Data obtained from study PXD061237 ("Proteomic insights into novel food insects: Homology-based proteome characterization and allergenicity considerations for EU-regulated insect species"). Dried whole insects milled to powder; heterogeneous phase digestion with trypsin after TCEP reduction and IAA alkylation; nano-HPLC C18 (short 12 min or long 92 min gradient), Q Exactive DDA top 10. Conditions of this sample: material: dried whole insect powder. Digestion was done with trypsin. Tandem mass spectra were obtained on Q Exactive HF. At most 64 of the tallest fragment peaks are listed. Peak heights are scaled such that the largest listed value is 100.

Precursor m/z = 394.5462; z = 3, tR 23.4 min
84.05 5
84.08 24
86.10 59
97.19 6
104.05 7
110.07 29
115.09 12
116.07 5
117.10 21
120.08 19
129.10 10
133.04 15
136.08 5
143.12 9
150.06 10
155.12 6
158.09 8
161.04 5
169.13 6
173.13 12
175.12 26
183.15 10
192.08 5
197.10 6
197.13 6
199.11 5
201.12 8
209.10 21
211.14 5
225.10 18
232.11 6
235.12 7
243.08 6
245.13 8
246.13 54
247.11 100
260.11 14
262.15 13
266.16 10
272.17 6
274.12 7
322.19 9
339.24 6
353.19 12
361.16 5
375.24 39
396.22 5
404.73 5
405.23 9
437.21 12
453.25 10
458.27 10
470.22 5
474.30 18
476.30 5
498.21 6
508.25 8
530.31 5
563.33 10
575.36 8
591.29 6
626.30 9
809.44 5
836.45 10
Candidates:
- VC(cam)ISHKPLPM: possible
Labelled peaks:
  247.11 y2
  86.10 immonium L/I
  110.07 immonium H
  84.08 immonium K-NH3
  133.04 immonium C(cam)
  260.11 b2
  353.19 y6-NH3 2+
  453.25 y8-NH3 2+
  150.06 y1
  405.23 y7 2+
  104.05 immonium M
  498.21 internal C(cam)ISH
  232.11 a2
  339.24 internal KPL
  476.30 internal HKPL
  809.44 y7
  396.22 y7-H2O 2+
  361.16 internal C(cam)IS